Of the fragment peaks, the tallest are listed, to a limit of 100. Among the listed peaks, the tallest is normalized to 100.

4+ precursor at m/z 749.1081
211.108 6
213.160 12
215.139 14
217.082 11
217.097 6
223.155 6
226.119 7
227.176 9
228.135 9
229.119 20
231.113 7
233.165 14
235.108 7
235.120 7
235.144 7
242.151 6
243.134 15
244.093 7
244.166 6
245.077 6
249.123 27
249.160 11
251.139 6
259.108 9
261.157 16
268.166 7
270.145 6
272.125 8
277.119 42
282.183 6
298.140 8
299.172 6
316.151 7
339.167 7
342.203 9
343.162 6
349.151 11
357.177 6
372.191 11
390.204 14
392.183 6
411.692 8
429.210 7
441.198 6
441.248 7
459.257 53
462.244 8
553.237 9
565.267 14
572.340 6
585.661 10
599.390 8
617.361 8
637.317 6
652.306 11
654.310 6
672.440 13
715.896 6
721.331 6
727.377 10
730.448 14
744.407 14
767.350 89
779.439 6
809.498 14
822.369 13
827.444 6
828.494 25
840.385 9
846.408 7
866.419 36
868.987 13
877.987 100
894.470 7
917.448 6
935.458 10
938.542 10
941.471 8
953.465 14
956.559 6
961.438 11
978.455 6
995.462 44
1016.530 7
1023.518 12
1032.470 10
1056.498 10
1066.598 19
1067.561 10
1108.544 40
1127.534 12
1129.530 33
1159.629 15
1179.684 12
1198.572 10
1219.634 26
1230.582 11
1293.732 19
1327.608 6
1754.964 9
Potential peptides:
- VLEAMGVDYIDESEVLTPADEEYHLR - 0.90
Modifications: none
Molecular formula: C131H201N31O47S
Calculated monoisotopic mass: 2992.4012 Da
Precursor error: +0.7 ppm
Bond coverage: 8 of 25
Taxon: Staphylococcus aureus
Ions assigned: 213.160 -> b2, 342.203 -> b3, 565.267 -> y9^2, 846.408 -> y6, 961.438 -> y7, 978.455 -> b9, 1032.470 -> y8, 1129.530 -> y9, 1230.582 -> y10

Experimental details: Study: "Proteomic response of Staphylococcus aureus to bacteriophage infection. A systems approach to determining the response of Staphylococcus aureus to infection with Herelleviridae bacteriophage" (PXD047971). The sample was prepared from Staphylococcus aureus. Peptides were generated by digestion with trypsin. Acquired on Q Exactive HF.